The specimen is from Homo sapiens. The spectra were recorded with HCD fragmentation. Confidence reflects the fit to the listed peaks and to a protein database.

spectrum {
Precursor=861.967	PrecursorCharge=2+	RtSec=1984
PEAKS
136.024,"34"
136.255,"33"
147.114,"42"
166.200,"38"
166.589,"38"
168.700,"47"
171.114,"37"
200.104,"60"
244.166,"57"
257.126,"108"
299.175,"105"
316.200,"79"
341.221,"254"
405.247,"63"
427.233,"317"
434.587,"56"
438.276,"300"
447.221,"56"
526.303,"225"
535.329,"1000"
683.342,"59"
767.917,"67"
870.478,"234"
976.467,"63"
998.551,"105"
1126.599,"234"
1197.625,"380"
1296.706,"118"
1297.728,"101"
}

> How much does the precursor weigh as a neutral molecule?
1721.919 Da; that is (m/z − 1.00728) times 2.

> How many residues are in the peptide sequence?
The peptide is 16 residues long.

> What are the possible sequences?
VAQQVAQQYATPPPPK (99%)

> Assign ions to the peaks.
147.114 [y1], 171.114 [b2], 200.104 [int AQ], 244.166 [y2], 257.126 [int QQ], 299.175 [b3], 341.221 [y3], 427.233 [b4], 438.276 [y4], 526.303 [b5], 535.329 [y5], 767.917 [y14-H2O 2+], 870.478 [y8], 1126.599 [y10], 1197.625 [y11], 1296.706 [y12]

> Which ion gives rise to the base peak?
At m/z 535.329: y5, corresponding to the last 5 residues (PPPPK), charge 1+.

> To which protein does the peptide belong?
RING1 and YY1-binding protein (RYBP, Q8N488), residues 62 to 77.

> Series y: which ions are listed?
y1, y2, y3, y4, y5, y8, y10, y11 and y12.